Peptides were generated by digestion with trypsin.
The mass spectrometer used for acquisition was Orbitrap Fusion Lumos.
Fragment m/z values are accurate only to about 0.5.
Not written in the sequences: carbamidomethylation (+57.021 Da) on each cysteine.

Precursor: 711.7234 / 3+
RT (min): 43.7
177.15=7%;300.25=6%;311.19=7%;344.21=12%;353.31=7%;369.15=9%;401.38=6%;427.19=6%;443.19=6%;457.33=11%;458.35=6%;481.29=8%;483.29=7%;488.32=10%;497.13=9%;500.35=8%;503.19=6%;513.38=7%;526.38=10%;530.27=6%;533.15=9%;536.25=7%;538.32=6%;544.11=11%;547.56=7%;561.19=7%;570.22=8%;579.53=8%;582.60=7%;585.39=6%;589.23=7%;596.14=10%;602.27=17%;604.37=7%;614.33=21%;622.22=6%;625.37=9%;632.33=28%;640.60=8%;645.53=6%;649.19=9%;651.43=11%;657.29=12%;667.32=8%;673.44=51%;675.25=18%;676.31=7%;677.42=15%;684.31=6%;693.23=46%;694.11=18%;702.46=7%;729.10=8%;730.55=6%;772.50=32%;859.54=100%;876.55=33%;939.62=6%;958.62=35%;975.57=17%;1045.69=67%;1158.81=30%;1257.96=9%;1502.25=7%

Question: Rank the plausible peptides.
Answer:
  TSESAGVPFVISVSVANSILR	near certain

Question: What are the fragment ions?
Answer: 859.54 y8, 1045.69 y10, 673.44 y6, 958.62 y9, 876.55 b9, 772.50 y7, 1158.81 y11, 632.33 b7, 614.33 b7-H2O, 602.27 y5, 975.57 b10, 488.32 y4, 533.15 b6, 579.53 b12-H2O++, 604.37 a7, 585.39 y5-NH3, 300.25 b3-H2O, 401.38 y3